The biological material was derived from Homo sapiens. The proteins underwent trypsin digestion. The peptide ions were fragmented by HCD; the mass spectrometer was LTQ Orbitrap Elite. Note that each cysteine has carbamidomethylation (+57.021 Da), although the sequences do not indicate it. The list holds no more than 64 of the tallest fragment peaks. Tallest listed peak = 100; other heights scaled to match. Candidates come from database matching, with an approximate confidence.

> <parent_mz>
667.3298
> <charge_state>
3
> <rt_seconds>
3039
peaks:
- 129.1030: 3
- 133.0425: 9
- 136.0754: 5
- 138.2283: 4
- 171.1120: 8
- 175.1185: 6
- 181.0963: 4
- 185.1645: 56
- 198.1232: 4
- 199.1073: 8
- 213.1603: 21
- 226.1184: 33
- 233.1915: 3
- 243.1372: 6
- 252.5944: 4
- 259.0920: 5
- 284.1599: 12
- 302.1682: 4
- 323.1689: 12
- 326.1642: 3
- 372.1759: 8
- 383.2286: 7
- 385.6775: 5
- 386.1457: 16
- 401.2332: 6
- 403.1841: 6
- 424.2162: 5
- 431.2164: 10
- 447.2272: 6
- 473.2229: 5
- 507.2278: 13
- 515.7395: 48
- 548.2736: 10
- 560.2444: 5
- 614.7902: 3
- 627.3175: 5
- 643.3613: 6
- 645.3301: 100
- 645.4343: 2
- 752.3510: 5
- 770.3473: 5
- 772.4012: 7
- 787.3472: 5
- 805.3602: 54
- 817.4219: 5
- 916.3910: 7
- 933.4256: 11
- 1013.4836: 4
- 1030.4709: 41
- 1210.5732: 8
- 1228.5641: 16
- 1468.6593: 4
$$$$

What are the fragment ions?
175.1185 is y1 +R | 447.2272 is y4 +SQG | 548.2736 is y5 +T | 645.3301 is y6 +P | 323.1689 is y6(2+) | 805.3602 is y7 +C | 403.1841 is y7(2+) | 933.4256 is y8 +Q | 1030.4709 is y9 +P | 515.7395 is y9(2+) | 1228.5641 is y11 +PT | 614.7902 is y11(2+) | 213.1603 is b2 +VI | 401.2332 is b4 +ST | 643.3613 is b6 +LE | 772.4012 is b7 +E | 627.3175 is y6-18 | 787.3472 is y7-18 | 916.3910 is y8-17 | 507.2278 is y9-17(2+) | 1210.5732 is y11-18 | 1468.6593 is y13-18 | 383.2286 is b4-18 | 185.1645 is a2 | 171.1120 is internal-PT-28 | 181.0963 is internal-PT-18 | 198.1232 is internal-PQ-28 | 199.1073 is internal-PT | 226.1184 is internal-PQ | 259.0920 is internal-EE | 284.1599 is internal-IST-18 | 302.1682 is internal-IST | 372.1759 is internal-LEE | 386.1457 is internal-PQC | 424.2162 is internal-PTPQ | 473.2229 is internal-TLEE | 133.0425 is imm(C(cam))

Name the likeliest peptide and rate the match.
#1 VISTLEEPTPQCPTSQGR (99%)

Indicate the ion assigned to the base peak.
mz=645.3301; ion=y6; description=the last 6 residues (PTSQGR), charge 1+

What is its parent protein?
Dopamine beta-hydroxylase (DBH, P09172), residues 585 to 602.

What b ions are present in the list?
b2, b4, b6 and b7.